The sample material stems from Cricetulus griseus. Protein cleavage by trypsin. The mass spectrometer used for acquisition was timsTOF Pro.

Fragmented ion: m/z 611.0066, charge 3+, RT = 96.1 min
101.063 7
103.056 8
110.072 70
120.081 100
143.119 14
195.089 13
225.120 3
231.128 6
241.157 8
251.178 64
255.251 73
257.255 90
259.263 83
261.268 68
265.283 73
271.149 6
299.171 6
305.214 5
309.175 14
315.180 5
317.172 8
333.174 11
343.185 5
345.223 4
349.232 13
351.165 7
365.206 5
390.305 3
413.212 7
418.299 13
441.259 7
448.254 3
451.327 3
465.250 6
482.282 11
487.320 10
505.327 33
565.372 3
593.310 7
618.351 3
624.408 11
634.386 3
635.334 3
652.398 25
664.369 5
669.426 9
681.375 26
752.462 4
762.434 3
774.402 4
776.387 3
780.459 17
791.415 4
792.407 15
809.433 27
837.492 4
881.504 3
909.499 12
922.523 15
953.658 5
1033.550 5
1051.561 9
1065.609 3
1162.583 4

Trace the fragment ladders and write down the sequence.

The neutral mass calculated from the precursor m/z 611.0066 and charge 3+ is 1829.998 Da.

y ladder (C-terminus first), start = water + proton (19.018):
y? 345.223: +326.205 = a stretch that the mass alone does not identify
y? 482.282: +137.059 = H
y? 681.375: +199.093 = possibly A + Q
y? 809.433: +128.058 = Q
y? 922.523: +113.090 = L/I
y? 1051.561: +129.038 = E
Interval from the last y ion to the full peptide (MH+): 779.44 = a stretch that the mass alone does not identify

Reading from the N-terminal end, the b series starts at a proton (1.007):
b1 418.299: +417.292 = L/I with the terminal +304.21
b2 505.327: +87.028 = S
b3 652.398: +147.071 = F
b4 780.459: +128.061 = Q
b5 909.499: +129.040 = E

The steps fix (+304.21)-LSFQELQ[199.093 Da]H[326.205 Da], where a mass stands for residues that they leave open. I and L are not distinguished.

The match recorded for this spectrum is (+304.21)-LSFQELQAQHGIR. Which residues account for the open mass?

AQ accounts for the 199.093 gap (calc. 199.096).
GIR accounts for the 326.205 gap (calc. 326.207).
Calculated mass 1830.007 Da; observed 1829.998 Da.

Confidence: 99%
Annotation: immonium H (110.072) | immonium F (120.081) | cleaved tag (305.214) | y3 (345.223) | a1 (390.305) | b1 (418.299) | y4-NH3 (465.250) | y4 (482.282) | b2-H2O (487.320) | b2 (505.327) | y5-NH3 (593.310) | a3 (624.408) | b3-H2O (634.386) | b3 (652.398) | y6 (681.375) | a4 (752.462) | b4-H2O (762.434) | b4 (780.459) | y7-NH3 (792.407) | y7 (809.433) | a5 (881.504) | b5 (909.499) | y8 (922.523) | y9-H2O (1033.550) | y9 (1051.561) | y10-NH3 (1162.583)